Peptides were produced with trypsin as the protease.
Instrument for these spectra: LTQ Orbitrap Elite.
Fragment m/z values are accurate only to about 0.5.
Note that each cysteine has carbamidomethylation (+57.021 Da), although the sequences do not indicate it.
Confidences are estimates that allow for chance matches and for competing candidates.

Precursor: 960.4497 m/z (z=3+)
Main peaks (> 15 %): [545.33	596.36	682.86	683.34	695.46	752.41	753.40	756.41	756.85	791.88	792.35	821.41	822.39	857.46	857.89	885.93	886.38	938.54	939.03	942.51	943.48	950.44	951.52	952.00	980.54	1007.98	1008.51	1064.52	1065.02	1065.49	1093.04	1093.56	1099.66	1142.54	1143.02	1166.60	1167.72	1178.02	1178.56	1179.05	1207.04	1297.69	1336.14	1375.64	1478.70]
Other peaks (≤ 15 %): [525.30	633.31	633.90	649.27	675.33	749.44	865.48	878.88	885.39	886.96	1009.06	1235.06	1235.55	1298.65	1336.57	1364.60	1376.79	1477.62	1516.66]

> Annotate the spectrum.
791.88 -> b14^2, 1166.60 -> y12, 752.41 -> y8, 1064.52 -> b19^2, 756.41 -> b13^2, 1142.54 -> b21^2, 857.46 -> b15^2, 1178.02 -> b22^2, 1093.04 -> b20^2, 1297.69 -> y13, 980.54 -> y10, 1167.72 -> y12 M+1, 682.86 -> b12^2, 885.93 -> b16^2, 950.44 -> b17^2, 1007.98 -> b18^2, 695.46 -> y7, 596.36 -> y6, 753.40 -> y8 M+1, 1336.14 -> y25^2, 1207.04 -> b23^2, 865.48 -> y9, 525.30 -> y5, 1235.55 -> b24^2, 1298.65 -> y13 M+1, 649.27 -> y13^2, 633.31 -> b11^2, 1364.60 -> b12

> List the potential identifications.
- AHDEEMARDPLVFAMGEDIGVAGGTYK - 0.99

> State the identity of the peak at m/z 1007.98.
That peak, m/z 1007.98, is b18^2: the first 18 residues (AHDEEMARDPLVFAMGED), charge 2+.

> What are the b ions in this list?
b11, b12, b13, b14, b15, b16, b17, b18, b19, b20, b21, b22, b23 and b24.

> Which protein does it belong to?
Pyruvate dehydrogenase (BAE27_12450, A0A1E7YTB9), residues 13 to 39.

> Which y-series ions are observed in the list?
y5, y6, y7, y8, y9, y10, y12, y13 and y25.